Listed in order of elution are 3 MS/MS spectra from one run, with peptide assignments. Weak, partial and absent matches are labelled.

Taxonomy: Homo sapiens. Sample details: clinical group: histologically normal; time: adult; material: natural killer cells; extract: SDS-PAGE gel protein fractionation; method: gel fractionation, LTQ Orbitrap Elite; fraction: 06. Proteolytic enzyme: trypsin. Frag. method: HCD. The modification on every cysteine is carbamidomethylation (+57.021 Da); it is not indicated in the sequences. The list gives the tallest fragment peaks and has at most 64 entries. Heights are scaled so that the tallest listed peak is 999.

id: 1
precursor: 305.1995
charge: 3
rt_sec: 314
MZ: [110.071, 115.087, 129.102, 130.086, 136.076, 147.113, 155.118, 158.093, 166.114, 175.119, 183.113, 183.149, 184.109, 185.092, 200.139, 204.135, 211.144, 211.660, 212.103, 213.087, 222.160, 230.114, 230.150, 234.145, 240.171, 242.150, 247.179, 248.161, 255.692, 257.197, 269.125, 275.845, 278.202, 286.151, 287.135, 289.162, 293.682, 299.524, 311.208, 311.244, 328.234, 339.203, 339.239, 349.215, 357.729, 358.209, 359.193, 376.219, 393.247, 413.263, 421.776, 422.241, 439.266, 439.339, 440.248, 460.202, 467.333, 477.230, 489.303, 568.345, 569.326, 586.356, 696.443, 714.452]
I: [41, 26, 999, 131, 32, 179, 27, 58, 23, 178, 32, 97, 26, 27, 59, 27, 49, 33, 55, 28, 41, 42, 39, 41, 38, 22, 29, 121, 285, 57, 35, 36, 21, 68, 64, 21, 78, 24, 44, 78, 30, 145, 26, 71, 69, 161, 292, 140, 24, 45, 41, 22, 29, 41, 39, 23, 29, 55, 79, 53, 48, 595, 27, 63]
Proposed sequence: AKKPIQTK
Posterior probability: 0.99
Precursor error: +1.1 ppm
Neutral mass: 912.577 Da
Peak assignments:
m/z 147.113: y1
m/z 248.161: y2
m/z 376.219: y3
m/z 489.303: y4
m/z 586.356: y5
m/z 293.682: y5^2+
m/z 714.452: y6
m/z 357.729: y6^2+
m/z 421.776: y7^2+
m/z 200.139: b2
m/z 328.234: b3
m/z 129.102: y1-H2O
m/z 130.086: y1-NH3
m/z 230.150: y2-H2O
m/z 358.209: y3-H2O
m/z 359.193: y3-NH3
m/z 568.345: y5-H2O
m/z 569.326: y5-NH3
m/z 696.443: y6-H2O
m/z 349.215: y6-NH3^2+
m/z 413.263: y7-NH3^2+
m/z 183.113: b2-NH3
m/z 311.208: b3-NH3
m/z 299.524: precursor-NH3^3+
m/z 183.149: int. PI-CO
m/z 211.144: int. PI
m/z 212.103: int. QT-H2O
m/z 230.114: int. QT
m/z 242.150: int. IQ
m/z 257.197: int. KK
m/z 339.203: int. PIQ
m/z 339.239: int. KPI
m/z 440.248: int. PIQT
m/z 467.333: int. KKPI

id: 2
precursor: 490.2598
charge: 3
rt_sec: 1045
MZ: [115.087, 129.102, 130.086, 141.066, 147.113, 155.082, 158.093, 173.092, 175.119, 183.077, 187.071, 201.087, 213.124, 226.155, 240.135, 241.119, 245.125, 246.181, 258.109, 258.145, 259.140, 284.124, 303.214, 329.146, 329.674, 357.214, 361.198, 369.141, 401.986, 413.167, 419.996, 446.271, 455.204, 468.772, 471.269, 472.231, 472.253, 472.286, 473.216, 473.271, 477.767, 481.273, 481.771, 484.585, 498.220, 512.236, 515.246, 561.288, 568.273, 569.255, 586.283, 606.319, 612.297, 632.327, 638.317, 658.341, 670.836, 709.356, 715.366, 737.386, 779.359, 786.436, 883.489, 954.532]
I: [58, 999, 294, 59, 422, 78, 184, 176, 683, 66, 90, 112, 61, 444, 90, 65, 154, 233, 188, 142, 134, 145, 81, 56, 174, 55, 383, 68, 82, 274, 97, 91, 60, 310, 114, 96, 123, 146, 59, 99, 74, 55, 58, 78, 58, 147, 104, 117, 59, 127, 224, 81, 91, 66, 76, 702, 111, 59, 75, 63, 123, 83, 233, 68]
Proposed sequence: KEAGEAPKPGEEVK
Posterior probability: 0.99
Precursor error: +0.4 ppm
Neutral mass: 1467.758 Da
Peak assignments:
m/z 147.113: y1
m/z 246.181: y2
m/z 561.288: y5
m/z 658.341: y6
m/z 329.674: y6^2+
m/z 786.436: y7
m/z 883.489: y8
m/z 954.532: y9
m/z 477.767: y9^2+
m/z 606.319: y12^2+
m/z 670.836: y13^2+
m/z 258.145: b2
m/z 515.246: b5
m/z 586.283: b6
m/z 612.297: b12^2+
m/z 129.102: y1-H2O
m/z 130.086: y1-NH3
m/z 357.214: y3-H2O
m/z 240.135: b2-H2O
m/z 241.119: b2-NH3
m/z 498.220: b5-NH3
m/z 568.273: b6-H2O
m/z 569.255: b6-NH3
m/z 484.585: precursor-NH3^3+
m/z 258.109: int. EAG
m/z 284.124: int. PGE
m/z 329.146: int. AGEA
m/z 413.167: int. PGEE
m/z 512.236: int. PGEEV
m/z 638.317: int. PKPGEE

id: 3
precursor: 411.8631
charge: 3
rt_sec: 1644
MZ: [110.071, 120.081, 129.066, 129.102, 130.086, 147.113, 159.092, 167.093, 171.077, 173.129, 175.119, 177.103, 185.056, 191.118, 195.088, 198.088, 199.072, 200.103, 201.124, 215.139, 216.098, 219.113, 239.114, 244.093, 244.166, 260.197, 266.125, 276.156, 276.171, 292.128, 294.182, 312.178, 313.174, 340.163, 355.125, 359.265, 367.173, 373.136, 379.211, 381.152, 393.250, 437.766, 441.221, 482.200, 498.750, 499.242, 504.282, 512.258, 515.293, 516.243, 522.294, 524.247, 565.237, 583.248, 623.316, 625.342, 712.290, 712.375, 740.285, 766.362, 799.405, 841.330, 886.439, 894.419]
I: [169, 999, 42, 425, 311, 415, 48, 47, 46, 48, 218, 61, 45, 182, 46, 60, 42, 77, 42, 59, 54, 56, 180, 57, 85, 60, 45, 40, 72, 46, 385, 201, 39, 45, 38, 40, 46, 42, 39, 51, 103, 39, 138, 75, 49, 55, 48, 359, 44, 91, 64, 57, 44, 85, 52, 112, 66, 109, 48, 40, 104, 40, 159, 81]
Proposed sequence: FAQ[+0.9840]SSSLAEHR
Posterior probability: 0.70
Competing matches: FAQSSSLAEHR picked at isotope +1 [0.20]
The extra dalton could be deamidation or an isotope peak.
Neutral mass: 1232.567 Da
Peak assignments (top candidate):
m/z 175.119: y1
m/z 312.178: y2
m/z 441.221: y3
m/z 512.258: y4
m/z 625.342: y5
m/z 313.174: y5^2+
m/z 712.375: y6
m/z 799.405: y7
m/z 886.439: y8
m/z 219.113: b2
m/z 499.242: y9-H2O^2+
m/z 191.118: a2
m/z 173.129: int. SL-CO
m/z 201.124: int. SL
m/z 110.071: immonium H
m/z 120.081: immonium F
Probably co-isolated: TTHQDEEVFK, 3+, precursor 411.86. Ions: y1 147.113, y2 294.182, b3 340.163, y3 393.250, y4 522.294, b5 583.248, b6 712.290, y6 766.362, b7 841.330, y7 894.419